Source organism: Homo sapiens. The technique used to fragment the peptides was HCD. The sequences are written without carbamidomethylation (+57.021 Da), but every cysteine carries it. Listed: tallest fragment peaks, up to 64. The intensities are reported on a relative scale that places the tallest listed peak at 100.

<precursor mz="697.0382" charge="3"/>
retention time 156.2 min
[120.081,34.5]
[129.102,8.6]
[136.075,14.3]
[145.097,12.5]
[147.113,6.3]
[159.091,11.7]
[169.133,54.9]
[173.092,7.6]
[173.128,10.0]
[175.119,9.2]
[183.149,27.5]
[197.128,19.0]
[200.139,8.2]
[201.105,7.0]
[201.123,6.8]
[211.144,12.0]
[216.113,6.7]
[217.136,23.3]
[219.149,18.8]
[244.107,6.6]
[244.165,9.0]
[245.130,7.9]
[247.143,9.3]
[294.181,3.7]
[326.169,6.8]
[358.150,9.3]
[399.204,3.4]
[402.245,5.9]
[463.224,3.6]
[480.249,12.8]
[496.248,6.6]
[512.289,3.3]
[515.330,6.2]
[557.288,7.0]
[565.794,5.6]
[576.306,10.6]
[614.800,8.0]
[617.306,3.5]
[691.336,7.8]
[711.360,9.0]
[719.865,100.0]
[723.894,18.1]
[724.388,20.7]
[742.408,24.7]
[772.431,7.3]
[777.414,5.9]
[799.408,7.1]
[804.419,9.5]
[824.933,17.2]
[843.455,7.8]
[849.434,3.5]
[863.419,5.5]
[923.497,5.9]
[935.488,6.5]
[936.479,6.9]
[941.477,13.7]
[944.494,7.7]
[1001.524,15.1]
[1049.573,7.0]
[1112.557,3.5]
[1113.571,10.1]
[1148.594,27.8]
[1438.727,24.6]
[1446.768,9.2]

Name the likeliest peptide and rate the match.
IMPVPIPLDTAHLDLSSNR, very high

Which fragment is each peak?
175.119 is y1, 463.224 is y4, 576.306 is y5, 691.336 is y6, 804.419 is y7, 941.477 is y8, 1113.571 is y10, 557.288 is y10++, 614.800 is y11++, 1438.727 is y13, 719.865 is y13++, 824.933 is y15++, 245.130 is b2, 711.360 is y13-NH3++, 217.136 is a2, 294.181 is internal-PVP, 326.169 is internal-PLD

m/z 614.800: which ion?
At m/z 614.800: y11++, corresponding to the last 11 residues (DTAHLDLSSNR), charge 2+.

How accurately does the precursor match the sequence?
The m/z should be 697.0419 in theory, so the error is -5.3 ppm.

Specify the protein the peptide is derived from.
Tsukushi (TSKU, Q8WUA8), residues 51 to 69.